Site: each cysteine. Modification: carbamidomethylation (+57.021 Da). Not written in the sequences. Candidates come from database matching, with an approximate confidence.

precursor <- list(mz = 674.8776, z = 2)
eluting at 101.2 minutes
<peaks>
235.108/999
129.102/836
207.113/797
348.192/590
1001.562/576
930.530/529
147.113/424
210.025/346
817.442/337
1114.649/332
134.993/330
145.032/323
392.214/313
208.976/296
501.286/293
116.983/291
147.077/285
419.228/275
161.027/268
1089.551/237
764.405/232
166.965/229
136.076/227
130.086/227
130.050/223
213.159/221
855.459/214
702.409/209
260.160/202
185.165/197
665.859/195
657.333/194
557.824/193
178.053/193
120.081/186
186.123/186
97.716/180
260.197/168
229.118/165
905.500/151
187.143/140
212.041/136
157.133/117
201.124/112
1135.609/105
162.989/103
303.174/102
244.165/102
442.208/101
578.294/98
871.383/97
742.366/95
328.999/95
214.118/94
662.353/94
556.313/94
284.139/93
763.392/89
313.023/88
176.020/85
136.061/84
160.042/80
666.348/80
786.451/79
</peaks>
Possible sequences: {"SFLALDKENAIK": "confident, 99%"}
Modifications: none
Elemental formula: C61H101N15O19
Calculated mass: 1347.7398 Da
Mass error: +0.6 ppm
Explained intensity: 50%
Bonds covered: 7 of 11
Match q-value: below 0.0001
From protein: Glutamyl-tRNA(Gln) amidotransferase subunit A (gatA, Q9RF07)
Position in protein: 42-53
Measured neutral mass: 1347.741 Da
Peak annotations:
147.113  y1 +K
260.197  y2 +I
702.409  y6
817.442  y7 +D
930.530  y8 +L
1001.562  y9 +A
501.286  y9++
1114.649  y10 +L
557.824  y10++
235.108  b2 +SF
348.192  b3 +L
419.228  b4 +A
1089.551  b10
129.102  y1-H2O
130.086  y1-NH3
556.313  y5-H2O
207.113  a2
201.124  internal LD-CO
229.118  internal LD
120.081  imm(F)

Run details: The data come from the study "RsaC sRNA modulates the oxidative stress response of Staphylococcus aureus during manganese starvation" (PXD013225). The biological source of the sample is Staphylococcus aureus. The sample: material: cytoplasmic proteins; method: label-free nanoLC-MS/MS. Digestion was done with trypsin.